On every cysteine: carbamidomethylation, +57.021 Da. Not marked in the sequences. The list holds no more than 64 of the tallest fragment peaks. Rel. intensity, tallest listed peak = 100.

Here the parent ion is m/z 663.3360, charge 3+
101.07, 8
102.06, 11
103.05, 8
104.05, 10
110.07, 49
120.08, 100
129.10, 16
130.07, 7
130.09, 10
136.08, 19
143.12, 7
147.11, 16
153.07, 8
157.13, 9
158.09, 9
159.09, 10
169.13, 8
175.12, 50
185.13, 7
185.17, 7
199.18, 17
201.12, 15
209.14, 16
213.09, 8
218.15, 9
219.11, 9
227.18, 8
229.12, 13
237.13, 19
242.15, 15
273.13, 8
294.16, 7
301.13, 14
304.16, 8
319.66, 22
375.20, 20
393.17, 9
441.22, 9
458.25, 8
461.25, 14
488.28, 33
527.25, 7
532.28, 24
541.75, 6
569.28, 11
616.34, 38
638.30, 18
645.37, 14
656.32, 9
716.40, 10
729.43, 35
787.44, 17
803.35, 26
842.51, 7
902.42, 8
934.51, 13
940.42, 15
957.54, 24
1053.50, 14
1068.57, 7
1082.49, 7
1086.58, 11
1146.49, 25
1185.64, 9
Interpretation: HVGFQSM[+15.9949]VEDILQIAER
Assignment confidence: 99%
PTMs: oxidation on M7 | Formula: C86H138N24O28S | Matched intensity: 70% | Source protein: Galactarate dehydratase (L-threo-forming) (garD, P39829) | Location: 248-264 | Species: Escherichia coli
Ions assigned: 175.12 [y1+], 304.16 [y2+], 375.20 [y3+], 488.28 [y4+], 616.34 [y5+], 729.43 [y6+], 842.51 [y7+], 957.54 [y8+], 1086.58 [y9+], 1185.64 [y10+], 237.13 [b2+], 294.16 [b3+], 441.22 [b4+], 569.28 [b5+], 656.32 [b6+], 803.35 [b7+], 902.42 [b8+], 1146.49 [b10+], 158.09 [y1-NH3+], 1068.57 [y9-H2O+], 638.30 [b6-H2O+], 319.66 [b6-H2O++], 393.17 [b7-H2O++], 1082.49 [b10-CH4SO+], 209.14 [a2+], 157.13 [int. IA-CO], 185.13 [int. IA], 199.18 [int. IL-CO], 201.12 [int. VE-CO], 227.18 [int. IL], 229.12 [int. VE], 242.15 [int. LQ], 101.07 [imm. Q], 102.06 [imm. E], 104.05 [imm. M], 110.07 [imm. H], 120.08 [imm. F]

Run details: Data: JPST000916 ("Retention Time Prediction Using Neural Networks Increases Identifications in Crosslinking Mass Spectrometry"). This one is from Escherichia coli. Conditions of this sample: strain: K-12 BW25113; material: cell lysate (soluble high molecular weight proteome); treatment: crosslinked with disuccinimidyl suberate; extract: SEC fractions pooled, SCX and hSAX fractionation; fraction: SCX 18, hSAX 10. Enzymatic digestion was performed using trypsin. Note that the instrument was Q Exactive.